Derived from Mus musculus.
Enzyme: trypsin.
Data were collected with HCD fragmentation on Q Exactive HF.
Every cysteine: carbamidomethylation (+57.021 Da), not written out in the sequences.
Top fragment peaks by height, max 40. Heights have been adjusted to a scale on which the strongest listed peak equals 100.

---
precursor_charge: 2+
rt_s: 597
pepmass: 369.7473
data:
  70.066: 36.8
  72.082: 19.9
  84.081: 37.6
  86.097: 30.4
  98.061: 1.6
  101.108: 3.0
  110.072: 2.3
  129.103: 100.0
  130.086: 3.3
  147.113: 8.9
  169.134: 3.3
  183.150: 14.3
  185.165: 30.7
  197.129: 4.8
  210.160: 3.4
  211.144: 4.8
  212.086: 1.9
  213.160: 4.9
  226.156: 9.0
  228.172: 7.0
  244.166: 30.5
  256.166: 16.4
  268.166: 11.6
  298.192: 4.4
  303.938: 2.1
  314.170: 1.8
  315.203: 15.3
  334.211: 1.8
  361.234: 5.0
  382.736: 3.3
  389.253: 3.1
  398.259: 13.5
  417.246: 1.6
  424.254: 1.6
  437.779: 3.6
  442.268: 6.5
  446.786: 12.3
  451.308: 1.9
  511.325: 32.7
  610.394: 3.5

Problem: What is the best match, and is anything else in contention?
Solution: KVPVAPK
Confidence: high

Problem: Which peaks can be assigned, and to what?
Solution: y1 at 147.113, y2 at 244.166, y3 at 315.203, y5 at 511.325, y5^2 at 256.166, y6 at 610.394, b2 at 228.172, y1-H2O at 129.103, y1-NH3 at 130.086, y2-H2O at 226.156, b2-H2O at 210.160, b2-NH3 at 211.144, a1 at 101.108, parent-NH3^2 at 361.234, PVA internal at 268.166, immonium P at 70.066, immonium V at 72.082, immonium K-NH3 at 84.081

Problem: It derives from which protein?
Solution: Titin (Ttn, A2ASS6), residues 11799 to 11805.

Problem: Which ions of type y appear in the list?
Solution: y1, y2, y3, y5 and y6.

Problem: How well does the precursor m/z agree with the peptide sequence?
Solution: Error in ppm: +0.1 (calculated m/z 369.7473).